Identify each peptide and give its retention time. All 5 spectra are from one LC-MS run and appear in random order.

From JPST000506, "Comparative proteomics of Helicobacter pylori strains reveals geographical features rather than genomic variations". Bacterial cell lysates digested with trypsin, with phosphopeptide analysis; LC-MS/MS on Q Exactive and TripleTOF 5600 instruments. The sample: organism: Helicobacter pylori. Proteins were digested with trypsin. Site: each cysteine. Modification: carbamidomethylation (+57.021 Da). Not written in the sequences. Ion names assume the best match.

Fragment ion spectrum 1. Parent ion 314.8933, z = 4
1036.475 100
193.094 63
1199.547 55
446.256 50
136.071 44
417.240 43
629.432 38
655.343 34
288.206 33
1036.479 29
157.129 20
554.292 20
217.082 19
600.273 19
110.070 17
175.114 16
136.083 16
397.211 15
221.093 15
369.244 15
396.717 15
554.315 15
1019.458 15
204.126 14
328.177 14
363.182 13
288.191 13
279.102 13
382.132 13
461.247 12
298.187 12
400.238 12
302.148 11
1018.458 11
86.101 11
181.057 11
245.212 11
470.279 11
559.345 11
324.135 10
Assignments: y_2 = 288.206; y_3 = 417.240; y_4 = 554.315; y_5 = 655.343; y_5²⁺ = 328.177; y_8 = 1036.479; y_9 = 1199.547; y_9²⁺ = 600.273; b_2 = 221.093; y_8-H2O = 1018.458; y_8-NH3 = 1019.458; a_2 = 193.094; imm H = 110.070
ID: GYDEHTHELR
Confidence: 99%
Recorded at 93.0 min

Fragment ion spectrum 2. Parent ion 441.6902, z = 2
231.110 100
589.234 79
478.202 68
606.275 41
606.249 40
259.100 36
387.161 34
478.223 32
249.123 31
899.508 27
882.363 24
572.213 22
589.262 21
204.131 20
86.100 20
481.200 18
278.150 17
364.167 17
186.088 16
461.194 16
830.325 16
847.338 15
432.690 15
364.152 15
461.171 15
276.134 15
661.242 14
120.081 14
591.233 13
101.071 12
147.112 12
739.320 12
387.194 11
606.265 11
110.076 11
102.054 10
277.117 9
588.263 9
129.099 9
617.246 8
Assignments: y_1 = 147.112; y_2 = 204.131; y_3 = 364.167; y_4 = 478.202; y_5 = 606.265; b_2 = 277.117; y_4-NH3 = 461.171; y_5-NH3 = 589.234; b_3-H2O = 387.161; b_5-H2O = 661.242; a_1 = 102.054; a_2 = 249.123; precursor-H2O²⁺ = 432.690; imm Q = 101.071; imm F = 120.081
ID: EFQNCGK
Confidence: 99%
Recorded at 67.5 min

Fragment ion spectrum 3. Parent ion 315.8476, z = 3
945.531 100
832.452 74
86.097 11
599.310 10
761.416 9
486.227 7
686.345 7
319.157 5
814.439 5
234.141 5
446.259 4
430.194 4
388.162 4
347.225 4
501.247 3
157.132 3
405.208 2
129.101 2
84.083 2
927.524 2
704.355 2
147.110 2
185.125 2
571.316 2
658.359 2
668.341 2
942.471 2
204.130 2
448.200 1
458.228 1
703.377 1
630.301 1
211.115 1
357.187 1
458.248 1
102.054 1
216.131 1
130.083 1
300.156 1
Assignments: y_1 = 147.110; y_2 = 234.141; y_3 = 347.225; y_6 = 761.416; y_7 = 832.452; b_2 = 185.125; b_5 = 599.310; b_5²⁺ = 300.156; y_1-H2O = 129.101; y_1-NH3 = 130.083; y_2-H2O = 216.131; y_4-H2O = 458.248; y_7-H2O = 814.439; a_2 = 157.132; internal AREE = 486.227; imm L/I = 86.097; imm E = 102.054
ID: LAREELSK
Confidence: 99%
Recorded at 79.1 min

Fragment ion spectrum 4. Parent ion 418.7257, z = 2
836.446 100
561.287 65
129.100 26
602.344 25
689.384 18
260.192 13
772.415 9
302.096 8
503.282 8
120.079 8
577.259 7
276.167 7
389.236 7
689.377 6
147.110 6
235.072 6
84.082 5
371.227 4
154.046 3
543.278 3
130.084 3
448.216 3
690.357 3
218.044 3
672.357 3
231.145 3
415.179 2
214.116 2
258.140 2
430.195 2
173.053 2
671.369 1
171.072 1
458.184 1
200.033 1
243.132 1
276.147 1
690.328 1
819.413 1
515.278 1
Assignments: y_1 = 147.110; y_2 = 260.192; y_3 = 389.236; y_5 = 561.287; y_6 = 689.384; b_2 = 276.167; b_4 = 448.216; b_5 = 577.259; b_6 = 690.357; y_1-H2O = 129.100; y_1-NH3 = 130.084; y_3-H2O = 371.227; y_5-H2O = 543.278; y_6-H2O = 671.369; y_6-NH3 = 672.357; precursor = 836.446; internal GD = 173.053; internal EL = 243.132; internal GDE = 302.096; internal GDEL = 415.179; imm K-NH3 = 84.082; imm F = 120.079
ID: FKGDELK
Confidence: 99%
Recorded at 88.8 min

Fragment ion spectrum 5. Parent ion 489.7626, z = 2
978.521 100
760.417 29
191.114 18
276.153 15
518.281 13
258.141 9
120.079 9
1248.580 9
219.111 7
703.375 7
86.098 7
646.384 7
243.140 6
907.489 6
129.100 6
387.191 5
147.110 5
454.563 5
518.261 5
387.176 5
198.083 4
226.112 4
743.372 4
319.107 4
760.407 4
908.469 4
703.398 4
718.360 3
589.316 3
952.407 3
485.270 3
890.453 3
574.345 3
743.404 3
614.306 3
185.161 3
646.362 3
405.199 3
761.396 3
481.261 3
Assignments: y_1 = 147.110; y_2 = 276.153; y_3 = 405.199; y_4 = 518.281; y_5 = 646.384; y_6 = 760.417; y_7 = 907.489; b_2 = 219.111; b_5 = 574.345; b_6 = 703.375; y_2-H2O = 258.141; y_3-H2O = 387.191; y_6-NH3 = 743.404; y_7-NH3 = 890.453; precursor-NH3²⁺ = 481.261; precursor = 978.521; internal NKIE = 485.270; imm L/I = 86.098; imm F = 120.079
ID: AFNKIEEK
Confidence: 99%
Recorded at 89.4 min